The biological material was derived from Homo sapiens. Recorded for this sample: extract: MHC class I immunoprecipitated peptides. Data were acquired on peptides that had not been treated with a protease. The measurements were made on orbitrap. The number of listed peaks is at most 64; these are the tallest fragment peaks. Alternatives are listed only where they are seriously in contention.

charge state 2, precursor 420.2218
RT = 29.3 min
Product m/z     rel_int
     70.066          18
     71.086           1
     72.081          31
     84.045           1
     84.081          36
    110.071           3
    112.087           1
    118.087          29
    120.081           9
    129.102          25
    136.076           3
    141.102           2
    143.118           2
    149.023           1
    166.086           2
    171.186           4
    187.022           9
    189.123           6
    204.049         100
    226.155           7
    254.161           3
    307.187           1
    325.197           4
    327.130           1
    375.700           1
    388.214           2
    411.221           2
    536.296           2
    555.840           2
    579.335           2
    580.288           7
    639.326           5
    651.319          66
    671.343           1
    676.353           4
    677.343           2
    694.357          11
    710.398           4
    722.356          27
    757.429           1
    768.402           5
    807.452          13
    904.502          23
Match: APRPGGDAV
Confidence in the match: almost certain, 99%
Molecular formula: C35H58N12O12; Calculated monoisotopic mass: 838.4297 Da; Precursor error: -0.8 ppm; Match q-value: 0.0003; Protein match: DNA-binding protein REPIN1 (REPIN1, Q9BWE0); Organism: Homo sapiens; Precursor neutral mass: 838.429 Da; Residues whose order the peaks leave open: P4-G6
Explained peaks: 118.09 y1 | 189.12 y2 | 671.34 y7 | 768.40 y8 | 325.20 b3 | 536.30 b6 | 651.32 b7 | 722.36 b8 | 375.70 y8-H2O 2+ | 307.19 b3-H2O | 141.10 a2 | 694.36 a8 | 411.22 precursor-H2O 2+ | 254.16 PR internal | 327.13 PGGD internal | 70.07 immonium P | 72.08 immonium V | 112.09 immonium R-NH3